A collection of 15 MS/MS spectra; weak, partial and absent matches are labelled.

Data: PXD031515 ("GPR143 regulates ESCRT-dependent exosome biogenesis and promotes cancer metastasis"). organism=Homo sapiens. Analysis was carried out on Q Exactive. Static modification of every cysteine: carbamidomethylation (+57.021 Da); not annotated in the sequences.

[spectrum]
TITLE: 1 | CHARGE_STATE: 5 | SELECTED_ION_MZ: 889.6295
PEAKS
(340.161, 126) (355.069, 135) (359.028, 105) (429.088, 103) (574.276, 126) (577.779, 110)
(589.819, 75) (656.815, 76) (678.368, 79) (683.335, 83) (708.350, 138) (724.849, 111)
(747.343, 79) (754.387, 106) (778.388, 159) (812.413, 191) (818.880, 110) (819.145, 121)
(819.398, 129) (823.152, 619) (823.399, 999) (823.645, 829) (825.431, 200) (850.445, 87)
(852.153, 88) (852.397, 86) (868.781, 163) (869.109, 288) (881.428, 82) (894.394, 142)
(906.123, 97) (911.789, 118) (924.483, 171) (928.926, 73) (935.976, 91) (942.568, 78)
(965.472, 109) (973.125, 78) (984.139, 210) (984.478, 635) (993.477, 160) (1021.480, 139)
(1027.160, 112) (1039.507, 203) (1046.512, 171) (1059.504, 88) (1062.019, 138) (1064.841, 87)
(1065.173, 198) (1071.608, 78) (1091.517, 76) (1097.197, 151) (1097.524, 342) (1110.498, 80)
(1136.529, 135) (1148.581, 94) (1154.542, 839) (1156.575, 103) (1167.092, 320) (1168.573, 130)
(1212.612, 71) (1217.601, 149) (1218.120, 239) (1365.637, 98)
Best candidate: not identified

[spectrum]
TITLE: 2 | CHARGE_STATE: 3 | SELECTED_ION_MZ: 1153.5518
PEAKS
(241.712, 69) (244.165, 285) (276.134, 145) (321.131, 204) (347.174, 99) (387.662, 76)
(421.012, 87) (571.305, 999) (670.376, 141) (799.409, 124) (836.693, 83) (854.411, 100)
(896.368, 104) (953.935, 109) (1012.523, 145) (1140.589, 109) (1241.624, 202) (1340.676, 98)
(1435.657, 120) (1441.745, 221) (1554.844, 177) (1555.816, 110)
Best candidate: unidentified

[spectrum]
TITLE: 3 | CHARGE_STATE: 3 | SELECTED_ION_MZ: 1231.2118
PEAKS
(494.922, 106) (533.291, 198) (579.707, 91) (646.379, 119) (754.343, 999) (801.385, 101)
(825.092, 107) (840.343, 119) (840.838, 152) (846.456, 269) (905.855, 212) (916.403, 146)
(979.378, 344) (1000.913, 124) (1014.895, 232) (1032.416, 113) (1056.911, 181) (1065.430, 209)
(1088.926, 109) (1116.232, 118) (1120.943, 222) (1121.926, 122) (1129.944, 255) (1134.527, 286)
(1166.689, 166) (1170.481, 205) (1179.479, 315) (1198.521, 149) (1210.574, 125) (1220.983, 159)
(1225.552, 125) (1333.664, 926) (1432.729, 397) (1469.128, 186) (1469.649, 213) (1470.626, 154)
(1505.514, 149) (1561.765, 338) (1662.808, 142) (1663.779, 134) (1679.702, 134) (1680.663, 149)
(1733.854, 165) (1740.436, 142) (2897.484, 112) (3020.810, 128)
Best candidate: unknown

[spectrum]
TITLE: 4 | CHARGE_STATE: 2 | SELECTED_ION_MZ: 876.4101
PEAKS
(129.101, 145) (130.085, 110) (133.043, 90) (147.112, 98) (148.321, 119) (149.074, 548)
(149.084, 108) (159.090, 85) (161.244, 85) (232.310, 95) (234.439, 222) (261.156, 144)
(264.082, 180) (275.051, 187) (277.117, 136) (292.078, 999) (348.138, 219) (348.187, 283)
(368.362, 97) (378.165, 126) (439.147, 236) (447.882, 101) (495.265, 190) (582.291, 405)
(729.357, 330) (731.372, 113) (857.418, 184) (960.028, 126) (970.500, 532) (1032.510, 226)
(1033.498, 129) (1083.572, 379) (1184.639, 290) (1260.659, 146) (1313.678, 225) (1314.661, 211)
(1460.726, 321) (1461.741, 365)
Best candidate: MCFETLLQFSFSNK, 99%
Modifications: only the fixed ones; Monoisotopic mass: 1750.8059 Da; Stretches of unproven order: M1-C2
Marked peaks: 129.101: y1-H2O | 130.085: y1-NH3 | 133.043: immonium C(cam) | 147.112: y1 | 261.156: y2 | 264.082: a2 | 277.117: internal FE | 292.078: b2 | 348.187: y3 | 378.165: internal FET | 439.147: b3 | 495.265: y4 | 582.291: y5 | 729.357: y6 | 857.418: y7 | 970.500: y8 | 1083.572: y9 | 1184.639: y10 | 1313.678: y11 | 1314.661: y11 iso1 | 1460.726: y12 | 1461.741: y12 iso1

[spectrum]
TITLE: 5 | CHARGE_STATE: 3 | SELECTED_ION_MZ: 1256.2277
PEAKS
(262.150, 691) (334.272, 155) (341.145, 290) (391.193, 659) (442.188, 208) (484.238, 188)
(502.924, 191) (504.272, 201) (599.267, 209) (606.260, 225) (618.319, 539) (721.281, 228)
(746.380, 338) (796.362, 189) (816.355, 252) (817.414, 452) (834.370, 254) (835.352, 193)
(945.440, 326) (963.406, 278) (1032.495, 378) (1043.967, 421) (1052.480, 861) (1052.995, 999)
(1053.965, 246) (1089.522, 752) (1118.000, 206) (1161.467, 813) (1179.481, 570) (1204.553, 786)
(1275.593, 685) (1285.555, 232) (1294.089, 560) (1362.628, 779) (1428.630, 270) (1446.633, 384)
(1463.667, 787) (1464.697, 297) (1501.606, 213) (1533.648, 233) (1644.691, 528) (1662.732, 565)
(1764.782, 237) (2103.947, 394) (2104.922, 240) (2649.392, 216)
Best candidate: M[Oxidation]ATSQADIETDPGISEPDGATAQTSADGSQAQNLESR isolated at M+1, 99%
Modifications: oxidation on M1; Monoisotopic mass: 3764.6555 Da; Stretches of unproven order: M1-A6, T10-D11, P12-I14, P17-A22, S29-Q30, S36-R37
Marked peaks: 262.150: y2 | 341.145: internal PDGA | 391.193: y3 | 442.188: internal PDGAT | 484.238: internal PGISE | 504.272: y4 | 606.260: b6 | 618.319: y5 | 721.281: b7 | 746.380: y6 | 796.362: y15++ | 816.355: b8-H2O | 817.414: y7 | 834.370: b8 | 963.406: b9 | 1032.495: y9 | 1043.967: y21-NH3++ | 1052.480: y21++ | 1052.995: y21++ iso1 | 1089.522: y10 | 1161.467: b11-H2O | 1179.481: b11 | 1204.553: y11 | 1275.593: y12 | 1285.555: y26-NH3++ | 1294.089: y26++ | 1362.628: y13 | 1428.630: b14-H2O | 1446.633: b14 | 1463.667: y14 | 1533.648: b15 | 1644.691: b16-H2O | 1662.732: b16

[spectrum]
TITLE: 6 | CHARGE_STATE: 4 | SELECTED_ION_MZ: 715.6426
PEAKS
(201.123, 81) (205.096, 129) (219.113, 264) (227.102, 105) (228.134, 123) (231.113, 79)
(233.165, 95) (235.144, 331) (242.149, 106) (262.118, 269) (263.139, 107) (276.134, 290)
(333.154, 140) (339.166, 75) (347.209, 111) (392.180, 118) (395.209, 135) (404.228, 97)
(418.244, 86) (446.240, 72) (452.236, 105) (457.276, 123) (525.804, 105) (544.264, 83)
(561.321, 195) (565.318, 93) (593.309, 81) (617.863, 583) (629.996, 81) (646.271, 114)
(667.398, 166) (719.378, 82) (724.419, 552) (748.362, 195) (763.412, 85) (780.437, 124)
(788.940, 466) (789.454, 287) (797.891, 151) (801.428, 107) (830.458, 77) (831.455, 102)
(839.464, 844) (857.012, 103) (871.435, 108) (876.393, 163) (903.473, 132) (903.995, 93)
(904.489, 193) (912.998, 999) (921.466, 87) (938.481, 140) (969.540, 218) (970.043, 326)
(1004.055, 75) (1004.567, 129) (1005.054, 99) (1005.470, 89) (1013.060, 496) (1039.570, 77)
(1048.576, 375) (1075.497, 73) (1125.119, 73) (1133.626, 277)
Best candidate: FAGFGIGLASLFTENVLAHPCIVLRR isolated at M+1, 99%
Modifications: only the fixed ones; Monoisotopic mass: 2857.5425 Da; Stretches of unproven order: F1-A2, F4-I6, G7-L8, P20-R26
Marked peaks: 201.123: internal SL | 205.096: internal GF | 219.113: b2 | 228.134: internal GIG | 242.149: internal GLA | 262.118: internal GFG | 276.134: b3 | 333.154: internal AGFG | 457.276: y7++ | 525.804: y8++ | 561.321: y9++ | 565.318: a6 | 593.309: b6 | 617.863: y10++ | 667.398: y11++ | 724.419: y12++ | 763.412: b8 | 788.940: y13++ | 789.454: y13++ iso1 | 830.458: y14-H2O++ | 839.464: y14++ | 903.473: b10-H2O | 903.995: y15-H2O++ | 904.489: y15-H2O++ iso1 | 912.998: y15++ | 969.540: y16++ | 970.043: y16++ iso1 | 1004.055: y17-H2O++ | 1004.567: y17-H2O++ iso1 | 1005.054: y17-H2O++ iso2 | 1013.060: y17++ | 1039.570: y18-H2O++ | 1048.576: y18++ | 1125.119: y20-NH3++ | 1133.626: y20++

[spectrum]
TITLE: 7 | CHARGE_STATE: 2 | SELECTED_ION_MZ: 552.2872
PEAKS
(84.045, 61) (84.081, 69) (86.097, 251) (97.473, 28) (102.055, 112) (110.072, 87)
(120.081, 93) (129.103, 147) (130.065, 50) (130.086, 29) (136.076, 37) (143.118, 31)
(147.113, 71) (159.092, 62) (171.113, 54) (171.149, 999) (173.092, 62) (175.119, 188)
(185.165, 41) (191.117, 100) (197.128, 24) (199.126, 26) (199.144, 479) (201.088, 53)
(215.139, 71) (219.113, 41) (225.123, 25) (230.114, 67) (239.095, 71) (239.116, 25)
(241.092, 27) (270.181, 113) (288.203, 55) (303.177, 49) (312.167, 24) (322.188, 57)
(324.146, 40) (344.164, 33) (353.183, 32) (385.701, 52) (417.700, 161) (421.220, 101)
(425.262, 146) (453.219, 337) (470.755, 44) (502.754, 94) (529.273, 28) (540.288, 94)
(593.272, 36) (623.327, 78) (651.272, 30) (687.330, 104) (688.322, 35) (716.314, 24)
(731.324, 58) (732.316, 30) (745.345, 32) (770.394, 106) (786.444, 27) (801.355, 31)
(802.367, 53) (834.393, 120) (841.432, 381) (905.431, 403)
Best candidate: VVAFM[Oxidation]DHIR, 99%
Modifications: oxidation on M5; Monoisotopic mass: 1102.5594 Da; Stretches of unproven order: none
Marked peaks: 86.097: immonium L/I | 110.072: immonium H | 120.081: immonium F | 143.118: internal VA-CO | 171.113: internal VA | 171.149: a2 | 175.119: y1 | 191.117: internal AF-CO | 199.144: b2 | 219.113: internal AF | 270.181: b3 | 288.203: y2 | 312.167: y5-CH4SO++ | 344.164: y5++ | 385.701: y6-CH4SO++ | 417.700: y6++ | 421.220: y7-CH4SO++ | 425.262: y3 | 453.219: y7++ | 470.755: y8-CH4SO++ | 502.754: y8++ | 540.288: y4 | 623.327: y5-CH4SO | 687.330: y5 | 688.322: y5 iso1 | 770.394: y6-CH4SO | 834.393: y6 | 841.432: y7-CH4SO | 905.431: y7

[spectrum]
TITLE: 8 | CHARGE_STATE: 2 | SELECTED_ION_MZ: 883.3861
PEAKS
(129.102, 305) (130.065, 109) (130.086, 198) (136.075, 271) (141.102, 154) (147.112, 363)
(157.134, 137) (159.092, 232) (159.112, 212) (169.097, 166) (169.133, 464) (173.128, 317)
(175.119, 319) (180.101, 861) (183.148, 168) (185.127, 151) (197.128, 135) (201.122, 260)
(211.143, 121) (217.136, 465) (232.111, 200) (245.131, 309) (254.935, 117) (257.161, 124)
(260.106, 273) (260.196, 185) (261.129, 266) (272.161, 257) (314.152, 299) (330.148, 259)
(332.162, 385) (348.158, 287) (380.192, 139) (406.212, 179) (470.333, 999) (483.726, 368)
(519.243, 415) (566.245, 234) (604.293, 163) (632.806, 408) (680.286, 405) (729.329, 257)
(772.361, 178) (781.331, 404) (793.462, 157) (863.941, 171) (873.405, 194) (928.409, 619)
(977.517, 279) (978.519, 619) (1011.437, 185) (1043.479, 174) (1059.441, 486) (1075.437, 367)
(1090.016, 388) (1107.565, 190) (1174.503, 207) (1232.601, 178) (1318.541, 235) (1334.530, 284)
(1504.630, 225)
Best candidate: LMSVCVM[Oxidation]FTNCMQK isolated at M+1, 90%; LM[Oxidation]SVCVMFTNCMQK isolated at M+1, 10%
Modifications: oxidation on M7; Monoisotopic mass: 1763.7537 Da; Stretches of unproven order: L1-M2, M12-Q13
Marked peaks, taking the likeliest candidate: 129.102: y1-H2O | 130.086: y1-NH3 | 147.112: y1 | 217.136: a2 | 245.131: b2 | 257.161: y2-H2O | 314.152: b3-H2O | 332.162: b3 | 406.212: y3 | 566.245: y4 | 680.286: y5 | 781.331: y6 | 928.409: y7 | 1011.437: y8-CH4SO | 1075.437: y8 | 1174.503: y9 | 1334.530: y10

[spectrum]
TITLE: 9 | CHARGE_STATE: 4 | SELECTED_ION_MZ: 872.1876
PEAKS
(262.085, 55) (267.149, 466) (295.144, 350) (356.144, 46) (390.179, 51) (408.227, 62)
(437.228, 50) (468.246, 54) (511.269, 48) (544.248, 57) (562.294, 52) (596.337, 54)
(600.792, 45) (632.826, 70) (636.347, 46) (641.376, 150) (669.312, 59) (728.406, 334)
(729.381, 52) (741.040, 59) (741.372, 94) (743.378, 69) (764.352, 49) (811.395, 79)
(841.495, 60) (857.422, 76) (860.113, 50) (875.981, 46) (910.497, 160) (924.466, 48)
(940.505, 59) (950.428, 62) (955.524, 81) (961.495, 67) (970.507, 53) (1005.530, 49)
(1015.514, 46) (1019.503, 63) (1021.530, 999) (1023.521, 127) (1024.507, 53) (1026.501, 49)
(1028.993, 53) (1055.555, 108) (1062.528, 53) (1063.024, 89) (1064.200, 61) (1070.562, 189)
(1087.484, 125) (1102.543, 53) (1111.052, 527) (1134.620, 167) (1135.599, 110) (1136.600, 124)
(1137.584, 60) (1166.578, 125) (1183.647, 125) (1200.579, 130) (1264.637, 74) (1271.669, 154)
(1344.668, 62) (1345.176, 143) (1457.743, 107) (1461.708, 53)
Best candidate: FFLNM[Oxidation]KPEIQPSDTSYLWHIPLSYVTEGR isolated at M+1, 99%
Modifications: oxidation on M5; Monoisotopic mass: 3483.7173 Da; Stretches of unproven order: N4-M5, P7-E8, S12-D13, T14-L17, S23-R29
Marked peaks: 262.085: internal NM[Oxidation] | 267.149: a2 | 295.144: b2 | 390.179: internal NM[Oxidation]K | 408.227: b3 | 437.228: internal LWH | 468.246: internal PEIQ | 511.269: y9++ | 632.826: b10++ | 636.347: y11++ | 669.312: b5 | 729.381: y12++ | 741.040: y19+++ | 741.372: y19+++ iso1 | 811.395: y7 | 924.466: y8 | 961.495: y16++ | 1021.530: y9 | 1023.521: b8 | 1024.507: b8 iso1 | 1026.501: y26+++ | 1062.528: y18++ | 1063.024: y18++ iso1 | 1064.200: y27+++ | 1102.543: y19-NH3++ | 1111.052: y19++ | 1134.620: y10 | 1136.600: b9 | 1166.578: y20-NH3++ | 1264.637: b10 | 1271.669: y11 | 1344.668: y23++ | 1345.176: y23++ iso1 | 1457.743: y12

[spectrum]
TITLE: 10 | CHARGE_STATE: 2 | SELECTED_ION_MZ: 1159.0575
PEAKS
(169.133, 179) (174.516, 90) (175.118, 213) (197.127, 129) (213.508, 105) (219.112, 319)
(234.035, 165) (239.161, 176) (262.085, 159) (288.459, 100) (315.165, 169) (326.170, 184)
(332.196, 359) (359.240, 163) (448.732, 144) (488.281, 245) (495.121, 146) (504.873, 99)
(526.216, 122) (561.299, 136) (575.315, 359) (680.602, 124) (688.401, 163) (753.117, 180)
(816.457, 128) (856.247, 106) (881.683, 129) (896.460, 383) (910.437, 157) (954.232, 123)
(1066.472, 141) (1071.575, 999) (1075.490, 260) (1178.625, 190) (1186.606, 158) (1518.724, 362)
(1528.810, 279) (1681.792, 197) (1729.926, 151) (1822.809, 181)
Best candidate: AFLVGM[Oxidation]YGQM[Oxidation]DPSAQISEALR isolated at M+1, 99%
Modifications: oxidation on M6 and oxidation on M10; Monoisotopic mass: 2315.0926 Da; Stretches of unproven order: A1-F2, V4-G5, G8-M10, P12-A14, S17-E18, A19-L20
Marked peaks: 175.118: y1 | 219.112: b2 | 332.196: b3 | 359.240: y3 | 488.281: b5 | 575.315: y5 | 688.401: y6 | 816.457: y7 | 1071.575: y10 | 1186.606: y11 | 1518.724: y14 | 1681.792: y15

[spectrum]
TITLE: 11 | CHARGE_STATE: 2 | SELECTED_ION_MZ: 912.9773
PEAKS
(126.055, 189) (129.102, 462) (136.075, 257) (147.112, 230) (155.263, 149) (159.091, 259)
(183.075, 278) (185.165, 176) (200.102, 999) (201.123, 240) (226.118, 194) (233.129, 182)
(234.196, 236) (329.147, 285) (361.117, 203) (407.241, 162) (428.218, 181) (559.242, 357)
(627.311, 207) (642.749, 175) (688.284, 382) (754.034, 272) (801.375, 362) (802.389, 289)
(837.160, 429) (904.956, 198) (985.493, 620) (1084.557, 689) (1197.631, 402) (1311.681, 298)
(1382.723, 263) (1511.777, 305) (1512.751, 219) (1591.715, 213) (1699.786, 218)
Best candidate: AQIEANIVALLEHCSR isolated at M+1, 99%
Modifications: only the fixed ones; Monoisotopic mass: 1822.9360 Da; Stretches of unproven order: A1-Q2, A9-L10, H13-R16
Marked peaks: 183.075: b2-NH3 | 200.102: b2 | 428.218: internal IEAN | 559.242: y4 | 627.311: b6 | 688.284: y5 | 801.375: y6 | 802.389: y6 iso1 | 985.493: y8 | 1084.557: y9 | 1197.631: y10 | 1311.681: y11 | 1382.723: y12 | 1511.777: y13

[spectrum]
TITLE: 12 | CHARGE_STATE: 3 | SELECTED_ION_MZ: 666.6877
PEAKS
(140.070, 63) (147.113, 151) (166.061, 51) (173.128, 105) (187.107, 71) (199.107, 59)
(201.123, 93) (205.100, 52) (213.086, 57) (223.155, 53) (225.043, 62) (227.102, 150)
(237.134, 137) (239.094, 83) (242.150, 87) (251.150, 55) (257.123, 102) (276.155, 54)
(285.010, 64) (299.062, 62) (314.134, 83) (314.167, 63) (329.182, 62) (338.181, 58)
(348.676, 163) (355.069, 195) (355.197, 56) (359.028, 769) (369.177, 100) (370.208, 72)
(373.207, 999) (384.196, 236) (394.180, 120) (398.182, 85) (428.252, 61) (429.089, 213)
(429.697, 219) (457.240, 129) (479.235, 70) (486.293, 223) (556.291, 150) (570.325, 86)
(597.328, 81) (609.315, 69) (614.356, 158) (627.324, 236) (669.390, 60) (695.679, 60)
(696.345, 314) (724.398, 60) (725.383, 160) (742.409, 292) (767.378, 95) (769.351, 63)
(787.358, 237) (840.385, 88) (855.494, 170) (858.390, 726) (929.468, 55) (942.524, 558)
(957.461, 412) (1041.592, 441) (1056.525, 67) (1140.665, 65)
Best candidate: VHTFAACAVVSLQQLPEK, 99%
Modifications: only the fixed ones; Monoisotopic mass: 1997.0404 Da; Stretches of unproven order: V1-H2, F4-A5
Marked peaks: 147.113: y1 | 173.128: internal SL-CO | 187.107: y3++ | 199.107: internal PE-CO | 201.123: internal SL | 227.102: internal PE | 237.134: b2 | 242.150: internal LQ | 257.123: internal QQ | 276.155: y2 | 314.167: b6++ | 329.182: internal SLQ | 338.181: b3 | 355.197: y3-H2O | 370.208: internal LQQ | 373.207: y3 | 394.180: b7++ | 428.252: y7++ | 429.697: b8++ | 457.240: internal SLQQ | 479.235: b9++ | 486.293: y4 | 556.291: b5 | 597.328: y5-NH3 | 609.315: b6-H2O | 614.356: y5 | 627.324: b6 | 724.398: y6-H2O | 725.383: y6-NH3 | 742.409: y6 | 769.351: b7-H2O | 787.358: b7 | 840.385: b8-H2O | 855.494: y7 | 858.390: b8 | 929.468: a9 | 942.524: y8 | 957.461: b9 | 1041.592: y9 | 1056.525: b10 | 1140.665: y10

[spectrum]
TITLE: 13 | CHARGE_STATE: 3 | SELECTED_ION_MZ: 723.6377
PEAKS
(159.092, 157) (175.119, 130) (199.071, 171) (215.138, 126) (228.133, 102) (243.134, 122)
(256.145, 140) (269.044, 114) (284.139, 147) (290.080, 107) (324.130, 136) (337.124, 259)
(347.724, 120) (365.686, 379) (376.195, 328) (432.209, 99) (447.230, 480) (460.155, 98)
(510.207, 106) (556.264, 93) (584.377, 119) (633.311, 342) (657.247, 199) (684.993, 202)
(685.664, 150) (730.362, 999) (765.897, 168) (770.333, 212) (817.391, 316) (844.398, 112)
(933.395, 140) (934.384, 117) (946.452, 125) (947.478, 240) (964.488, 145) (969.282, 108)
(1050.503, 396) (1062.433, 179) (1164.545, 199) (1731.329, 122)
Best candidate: ADHWM[Oxidation]LYECESPWAGGSR isolated at M+1, 99%
Modifications: oxidation on M5; Monoisotopic mass: 2166.8888 Da; Stretches of unproven order: A1-H3, G15-S17
Marked peaks: 159.092: immonium W | 175.119: y1 | 256.145: internal PW-CO | 284.139: internal PW | 290.080: internal EC | 324.130: b3 | 365.686: y7++ | 376.195: y4 | 447.230: y5 | 510.207: b4 | 633.311: y6 | 657.247: b5 | 730.362: y7 | 770.333: b6 | 817.391: y8 | 933.395: b7 | 934.384: b7 iso1 | 946.452: y9 | 1062.433: b8

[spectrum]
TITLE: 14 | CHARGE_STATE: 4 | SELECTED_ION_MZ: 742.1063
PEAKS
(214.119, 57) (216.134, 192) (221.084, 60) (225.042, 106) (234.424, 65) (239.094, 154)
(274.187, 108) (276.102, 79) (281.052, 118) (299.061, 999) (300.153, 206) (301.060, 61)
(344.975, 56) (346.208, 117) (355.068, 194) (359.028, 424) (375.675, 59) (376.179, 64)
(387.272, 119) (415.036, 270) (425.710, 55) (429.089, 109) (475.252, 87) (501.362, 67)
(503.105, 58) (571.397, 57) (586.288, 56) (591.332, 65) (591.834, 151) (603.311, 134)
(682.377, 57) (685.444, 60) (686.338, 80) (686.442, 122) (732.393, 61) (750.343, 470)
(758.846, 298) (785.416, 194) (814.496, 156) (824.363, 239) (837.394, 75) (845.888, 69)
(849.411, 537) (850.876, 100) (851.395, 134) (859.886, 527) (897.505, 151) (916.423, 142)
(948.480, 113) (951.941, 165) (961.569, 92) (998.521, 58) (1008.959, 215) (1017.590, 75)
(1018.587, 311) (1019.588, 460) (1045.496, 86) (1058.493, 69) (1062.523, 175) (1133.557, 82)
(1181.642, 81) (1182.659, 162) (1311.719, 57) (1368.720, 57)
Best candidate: SKPDKDLLMEEDDMALANVVM[Oxidation]QEAQK isolated at M+1, 99%
Modifications: oxidation on M21; Monoisotopic mass: 2963.3926 Da; Stretches of unproven order: S1-K2, P3-L8, M9-D13, A24-K26
Marked peaks: 214.119: internal NV | 216.134: b2 | 276.102: internal M[Oxidation]Q | 346.208: y3 | 375.675: y6++ | 376.179: y6++ iso1 | 475.252: y4 | 586.288: y5-NH3 | 603.311: y5 | 682.377: internal PDKDLL | 686.338: y6-CH4SO | 750.343: y6 | 758.846: b13++ | 785.416: y7-CH4SO | 824.363: b14++ | 849.411: y7 | 850.876: b15-H2O++ | 859.886: b15++ | 897.505: b8 | 916.423: b16++ | 948.480: y8 | 951.941: b17++ | 998.521: y9-CH4SO | 1008.959: b18++ | 1045.496: y9-NH3 | 1058.493: b19++ | 1062.523: y9 | 1133.557: y10 | 1182.659: y11-CH4SO

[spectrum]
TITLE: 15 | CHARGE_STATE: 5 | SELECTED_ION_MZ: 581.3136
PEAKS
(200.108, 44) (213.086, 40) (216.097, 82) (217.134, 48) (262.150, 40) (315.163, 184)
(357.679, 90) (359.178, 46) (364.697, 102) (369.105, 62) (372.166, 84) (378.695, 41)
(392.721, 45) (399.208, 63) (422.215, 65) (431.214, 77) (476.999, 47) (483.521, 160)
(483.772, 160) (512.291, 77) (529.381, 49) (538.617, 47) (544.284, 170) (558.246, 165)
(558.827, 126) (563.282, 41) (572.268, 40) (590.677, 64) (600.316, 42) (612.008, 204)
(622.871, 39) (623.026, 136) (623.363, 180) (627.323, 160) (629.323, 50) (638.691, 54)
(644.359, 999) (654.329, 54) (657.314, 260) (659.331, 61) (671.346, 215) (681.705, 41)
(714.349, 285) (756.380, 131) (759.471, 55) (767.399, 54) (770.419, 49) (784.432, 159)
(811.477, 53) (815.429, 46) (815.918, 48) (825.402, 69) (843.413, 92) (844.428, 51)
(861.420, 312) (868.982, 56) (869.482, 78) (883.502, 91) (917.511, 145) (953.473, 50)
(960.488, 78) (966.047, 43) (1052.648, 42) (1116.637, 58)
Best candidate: YAHWVVSQPPDTYLKPLM[Oxidation]TELLKR isolated at M+1, 99%
Modifications: oxidation on M18; Monoisotopic mass: 2900.5259 Da; Stretches of unproven order: Y1-H3, T12-L14, P16-M18, T19-E20, L21-R24
Marked peaks: 213.086: internal PD | 216.097: internal SQ | 315.163: internal VSQ | 372.166: b3 | 378.695: b6++ | 422.215: b7++ | 529.381: y4 | 558.246: b4 | 558.827: y9++ | 612.008: y15+++ | 622.871: y10++ | 623.363: y10++ iso1 | 629.323: a5 | 644.359: y16+++ | 657.314: b5 | 756.380: b6 | 759.471: y6 | 811.477: y13++ | 815.429: a7 | 825.402: b7-H2O | 843.413: b7 | 844.428: b7 iso1 | 868.982: y14++ | 869.482: y14++ iso1 | 917.511: y15++ | 953.473: b8-H2O | 966.047: y16++ | 1052.648: y9-CH4SO | 1116.637: y9